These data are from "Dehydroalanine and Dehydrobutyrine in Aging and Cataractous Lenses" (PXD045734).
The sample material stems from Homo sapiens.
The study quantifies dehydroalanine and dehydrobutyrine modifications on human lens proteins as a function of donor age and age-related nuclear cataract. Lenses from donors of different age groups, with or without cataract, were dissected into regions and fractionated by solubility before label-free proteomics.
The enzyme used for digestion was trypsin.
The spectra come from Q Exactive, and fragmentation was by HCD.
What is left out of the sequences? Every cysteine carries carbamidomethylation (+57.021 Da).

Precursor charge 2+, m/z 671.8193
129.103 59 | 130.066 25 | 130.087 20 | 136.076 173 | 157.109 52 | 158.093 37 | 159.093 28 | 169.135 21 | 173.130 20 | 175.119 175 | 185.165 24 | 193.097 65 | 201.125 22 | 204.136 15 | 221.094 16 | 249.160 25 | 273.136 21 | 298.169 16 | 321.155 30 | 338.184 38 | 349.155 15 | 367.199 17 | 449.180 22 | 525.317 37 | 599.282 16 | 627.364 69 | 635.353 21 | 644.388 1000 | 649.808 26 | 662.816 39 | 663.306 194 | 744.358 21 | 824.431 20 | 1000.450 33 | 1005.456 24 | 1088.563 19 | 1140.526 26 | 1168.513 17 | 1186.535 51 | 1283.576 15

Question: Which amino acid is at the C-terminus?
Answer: R, that is, arginine.

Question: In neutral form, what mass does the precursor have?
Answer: With 1.00728 as the proton mass, (m/z − 1.00728) × 2 = 1341.624 Da.

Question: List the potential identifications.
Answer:
- RWNTWSSSYR (very strong, 99%)

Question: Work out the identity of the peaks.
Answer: 663.31 (precursor-NH3²⁺), 175.12 (y1), 136.08 (imm(Y)), 157.11 (y1-H2O), 1186.54 (y9), 662.82 (precursor-H2O²⁺), 338.18 (y2), 158.09 (y1-NH3), 1000.45 (y8), 321.16 (y2-NH3), 159.09 (imm(W)), 1140.53 (a9), 1005.46 (b8), 744.36 (b5), 1168.51 (b9), 599.28 (y5)

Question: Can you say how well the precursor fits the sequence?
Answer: The m/z should be 671.8180 in theory, so the error is +1.9 ppm.

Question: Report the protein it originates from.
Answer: Beta-crystallin B1 (CRYBB1, P53674), residues 123 to 132.

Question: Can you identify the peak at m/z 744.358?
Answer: Assignment for m/z 744.358: b5, i.e. the first 5 residues (RWNTW), charge 1+.